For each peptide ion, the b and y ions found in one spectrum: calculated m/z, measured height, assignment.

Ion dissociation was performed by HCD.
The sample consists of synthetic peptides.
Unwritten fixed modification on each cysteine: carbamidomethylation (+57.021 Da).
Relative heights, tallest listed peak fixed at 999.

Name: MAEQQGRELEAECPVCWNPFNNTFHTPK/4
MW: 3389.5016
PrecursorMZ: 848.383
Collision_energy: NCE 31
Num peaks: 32
147.1128 205 y1
203.0849 344 b2
244.1656 514 y2
332.1275 203 b3
345.2133 316 y3
465.7085 145 b8++
482.2722 180 y4
586.7719 243 b10++
588.2446 92 b5
601.8013 262 y10++
622.2904 271 b11++
629.3406 119 y5
658.8228 106 y11++
730.3882 118 y6
751.8624 87 y12++
801.3672 84 b7
831.8777 235 y13++
844.4312 255 y7
929.9383 608 y15++
958.4741 294 y8
1009.9536 226 y16++
1043.4939 392 b9
1074.4750 83 y17++
1105.5425 167 y9
1172.5365 398 b10
1202.5953 999 y10
1316.6382 383 y11
1372.6162 357 b12
1373.6287 224 y22++
1502.7175 100 y12
1532.6469 118 b13
1662.7482 88 y13

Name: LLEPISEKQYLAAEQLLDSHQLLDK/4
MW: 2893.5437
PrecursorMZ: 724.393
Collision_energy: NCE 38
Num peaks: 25
147.1128 337 y1
227.1754 999 b2
262.1397 322 y2
356.2180 116 b3
375.2238 191 y3
377.2163 46 y6++
420.7323 53 y7++
453.2708 86 b4
478.2458 71 y8++
488.3079 146 y4
534.7878 94 y9++
591.3299 34 y10++
616.3665 137 y5
753.4254 122 y6
755.3990 62 y13++
790.9175 58 y14++
840.4574 239 y7
847.4596 84 y15++
857.4565 33 b15++
955.4843 336 y8
1038.5830 40 b9
1068.5684 311 y9
1181.6525 157 y10
1309.7111 46 y11
1438.7537 36 y12

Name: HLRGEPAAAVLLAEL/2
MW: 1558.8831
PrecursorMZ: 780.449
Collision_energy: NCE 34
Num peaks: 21
132.1019 18 y1
251.1503 9 b2
261.1445 16 y2
332.1816 9 y3
381.2063 28 b7++
407.2514 10 b3
416.7249 168 b8++
452.2434 999 b9++
501.7776 819 b10++
558.3196 307 b11++
593.3154 41 b5
614.8617 77 b12++
650.3802 30 b13++
714.9016 7 b14++
761.4053 25 b7
832.4424 46 b8
903.4796 245 b9
1002.5479 217 b10
1115.6320 122 b11
1228.7161 38 b12
1299.7532 26 b13

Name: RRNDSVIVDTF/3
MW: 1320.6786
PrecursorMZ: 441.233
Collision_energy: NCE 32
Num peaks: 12
166.0863 618 y1
267.1339 113 y2
271.6433 265 b4++
315.1593 91 b5++
364.6935 236 b6++
421.2356 442 b7++
470.7698 169 b8++
528.2833 999 b9++
542.2794 27 b4
578.8071 73 b10++
728.3798 45 b6
841.4639 34 b7

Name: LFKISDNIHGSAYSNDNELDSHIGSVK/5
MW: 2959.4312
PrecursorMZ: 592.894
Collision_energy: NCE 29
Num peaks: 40
147.1128 269 y1
246.1812 81 y2
261.1598 187 b2
319.1784 16 y9+++
320.6925 96 y6++
333.2133 52 y3
364.2085 410 y7++
389.2547 96 b3
390.2347 409 y4
400.2069 20 y11+++
404.8839 51 b11+++
421.7220 650 y8++
476.5636 24 y13+++
478.2640 710 y9++
502.3388 158 b4
503.3188 230 y5
505.5742 21 y14+++
511.9281 45 b14+++
534.7955 156 b9++
542.7853 301 y10++
563.3062 97 b10++
588.2847 130 b16+++
599.8068 343 y11++
606.8222 281 b11++
640.3777 107 y6
642.3408 999 b12++
657.3203 310 y12++
669.3132 51 b18+++
704.3978 69 b6
714.3417 192 y13++
723.8724 410 b13++
727.4097 188 y7
757.8577 69 y14++
767.3884 180 b14++
818.4407 37 b7
824.4099 117 b15++
842.4366 314 y8
881.9234 87 b16++
955.5208 145 y9
1084.5634 30 y10

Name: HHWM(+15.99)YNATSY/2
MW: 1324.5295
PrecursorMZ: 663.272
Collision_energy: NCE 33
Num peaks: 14
182.0812 938 y1
269.1132 962 y2
275.1251 914 b2
370.1609 75 y3
386.1552 146 b5++
443.1767 999 b6++
461.2044 262 b3
478.6952 435 b7++
529.2191 41 b8++
608.2398 460 b4
771.3032 294 b5
885.3461 369 b6
956.3832 370 b7
1057.4309 82 b8

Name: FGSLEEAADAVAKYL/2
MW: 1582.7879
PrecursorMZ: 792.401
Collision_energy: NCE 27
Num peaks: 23
132.1019 290 y1
205.0972 373 b2
292.1292 713 b3
295.1652 780 y2
423.2602 999 y3
494.2973 879 y4
534.2559 367 b5
590.2982 656 y11++
593.3657 248 y5
664.4028 259 y6
726.8539 236 b14++
734.3356 190 b7
779.4298 386 y7
805.3727 157 b8
850.4669 553 y8
920.3996 206 b9
921.5040 587 y9
991.4367 286 b10
1050.5466 598 y10
1090.5051 376 b11
1161.5422 385 b12
1179.5892 799 y11
1292.6732 175 y12

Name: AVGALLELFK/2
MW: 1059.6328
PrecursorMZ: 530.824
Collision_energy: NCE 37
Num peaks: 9
147.1128 244 y1
171.1128 541 b2
228.1343 397 b3
294.1812 372 y2
407.2653 351 y3
536.3079 260 y4
649.3920 262 y5
762.4760 280 y6
890.5346 999 y8

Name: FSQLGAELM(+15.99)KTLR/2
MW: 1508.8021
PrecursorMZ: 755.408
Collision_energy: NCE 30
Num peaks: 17
175.1190 440 y1
235.1077 170 b2
288.2030 193 y2
363.1663 390 b3
389.2507 225 y3
476.2504 162 b4
517.3456 133 y4
517.7868 148 y9++
574.3288 274 y10++
638.3581 233 y11++
664.3810 154 y5
681.8741 308 y12++
777.4651 286 y6
906.5077 203 y7
977.5448 175 y8
1034.5663 999 y9
1147.6504 407 y10